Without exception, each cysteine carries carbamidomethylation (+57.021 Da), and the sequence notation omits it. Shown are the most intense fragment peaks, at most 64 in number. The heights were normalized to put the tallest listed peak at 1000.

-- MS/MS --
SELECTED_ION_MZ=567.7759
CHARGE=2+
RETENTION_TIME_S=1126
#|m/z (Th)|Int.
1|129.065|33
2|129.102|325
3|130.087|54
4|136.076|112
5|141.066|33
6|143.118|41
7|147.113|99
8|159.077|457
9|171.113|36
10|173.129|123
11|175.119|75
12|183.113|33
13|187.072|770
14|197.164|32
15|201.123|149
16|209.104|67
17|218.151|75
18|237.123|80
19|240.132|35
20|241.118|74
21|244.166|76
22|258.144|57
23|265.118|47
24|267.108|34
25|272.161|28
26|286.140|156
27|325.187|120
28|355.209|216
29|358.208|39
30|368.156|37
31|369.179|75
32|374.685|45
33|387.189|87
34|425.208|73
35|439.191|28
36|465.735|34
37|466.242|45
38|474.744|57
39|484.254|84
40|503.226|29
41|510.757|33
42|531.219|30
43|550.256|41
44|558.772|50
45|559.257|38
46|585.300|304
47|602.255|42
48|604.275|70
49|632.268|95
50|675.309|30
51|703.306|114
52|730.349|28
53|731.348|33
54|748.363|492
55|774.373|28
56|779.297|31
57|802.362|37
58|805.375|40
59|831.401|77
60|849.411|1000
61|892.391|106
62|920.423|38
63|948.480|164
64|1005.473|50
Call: DAVTYTEHAK (0.99)
Mods: none
Elemental formula: C49H75N13O18
Calculated monoisotopic mass: 1133.5353 Da
Share of listed intensity explained: 79%
Measured neutral mass: 1133.537 Da
Peak identities: 147.113 is y1 | 218.151 is y2 | 355.209 is y3 | 484.254 is y4 | 585.300 is y5 | 748.363 is y6 | 374.685 is y6^2 | 849.411 is y7 | 425.208 is y7^2 | 948.480 is y8 | 474.744 is y8^2 | 187.072 is b2 | 286.140 is b3 | 387.189 is b4 | 550.256 is b5 | 129.102 is y1-18 | 130.087 is y1-17 | 201.123 is y2-17 | 466.242 is y4-18 | 730.349 is y6-18 | 831.401 is y7-18 | 465.735 is y8-18^2 | 369.179 is b4-18 | 159.077 is a2 | 258.144 is a3 | 558.772 is precursor-18^2 | 559.257 is precursor-17^2 | 143.118 is internal AV-28 | 171.113 is internal AV | 209.104 is internal HA | 237.123 is internal TY-28 | 265.118 is internal TY | 267.108 is internal EH | 272.161 is internal AVT | 368.156 is internal TEH | 439.191 is internal TEHA | 531.219 is internal YTEH | 136.076 is Imm-Y

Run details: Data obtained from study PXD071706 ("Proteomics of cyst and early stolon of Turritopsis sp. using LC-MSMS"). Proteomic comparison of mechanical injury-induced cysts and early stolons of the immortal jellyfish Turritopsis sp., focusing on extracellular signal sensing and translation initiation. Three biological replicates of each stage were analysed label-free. Recorded for this sample: organism: Turritopsis sp; material: early stolon; treatment: mechanical injury. Enzymatic digestion was performed using trypsin. The fragmentation method was HCD, and the measurements were made on LTQ Orbitrap.